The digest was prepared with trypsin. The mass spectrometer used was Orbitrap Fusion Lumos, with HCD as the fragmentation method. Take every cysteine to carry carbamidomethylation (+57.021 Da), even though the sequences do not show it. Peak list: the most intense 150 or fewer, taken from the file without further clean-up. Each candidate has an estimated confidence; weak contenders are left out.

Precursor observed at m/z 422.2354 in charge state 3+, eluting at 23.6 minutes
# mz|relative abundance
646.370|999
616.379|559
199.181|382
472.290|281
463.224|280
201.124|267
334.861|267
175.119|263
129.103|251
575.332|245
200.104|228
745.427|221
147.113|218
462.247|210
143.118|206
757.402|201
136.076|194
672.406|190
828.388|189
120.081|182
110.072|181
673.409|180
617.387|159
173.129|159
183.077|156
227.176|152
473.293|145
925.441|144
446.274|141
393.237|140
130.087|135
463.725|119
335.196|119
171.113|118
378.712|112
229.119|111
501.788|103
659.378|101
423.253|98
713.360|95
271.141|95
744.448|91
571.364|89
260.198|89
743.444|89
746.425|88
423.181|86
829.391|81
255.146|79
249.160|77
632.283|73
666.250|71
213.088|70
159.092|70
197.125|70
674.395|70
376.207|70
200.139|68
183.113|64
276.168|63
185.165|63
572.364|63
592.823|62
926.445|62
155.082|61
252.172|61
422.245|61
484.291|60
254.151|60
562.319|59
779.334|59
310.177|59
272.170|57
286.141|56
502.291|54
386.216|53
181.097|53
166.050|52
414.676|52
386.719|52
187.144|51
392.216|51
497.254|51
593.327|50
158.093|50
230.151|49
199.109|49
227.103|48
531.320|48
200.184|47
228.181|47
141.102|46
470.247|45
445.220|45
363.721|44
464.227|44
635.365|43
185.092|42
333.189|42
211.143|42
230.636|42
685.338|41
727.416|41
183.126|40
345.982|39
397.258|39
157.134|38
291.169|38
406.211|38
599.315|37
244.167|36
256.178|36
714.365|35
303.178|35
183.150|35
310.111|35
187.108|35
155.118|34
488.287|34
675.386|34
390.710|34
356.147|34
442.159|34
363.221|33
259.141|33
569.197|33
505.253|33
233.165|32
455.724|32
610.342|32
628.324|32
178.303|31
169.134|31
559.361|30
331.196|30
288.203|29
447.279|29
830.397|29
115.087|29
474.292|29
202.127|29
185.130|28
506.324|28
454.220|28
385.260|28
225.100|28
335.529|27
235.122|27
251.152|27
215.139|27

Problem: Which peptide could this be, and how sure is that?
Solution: {"IILPDNDSHLK": "confident"}

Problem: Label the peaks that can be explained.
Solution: y1 +K at 147.113 | y2 +L at 260.198 | y3 +H at 397.258 | y4 +S at 484.291 | y5 +D at 599.315 | y6 +N at 713.360 | y7 +D at 828.388 | y8 +P at 925.441 | y8^2 at 463.224 | b2 +II at 227.176 | y1-H2O at 129.103 | y1-NH3 at 130.087 | y8-H2O^2 at 454.220 | a2 at 199.181 | Imm-H at 110.072 | a2 isotope at 200.184 | b2 isotope at 228.181 | y8^2 isotope at 463.725 | y8^2 2nd isotope at 464.227 | y6 isotope at 714.365 | y7 isotope at 829.391 | y7 2nd isotope at 830.397 | y8 isotope at 926.445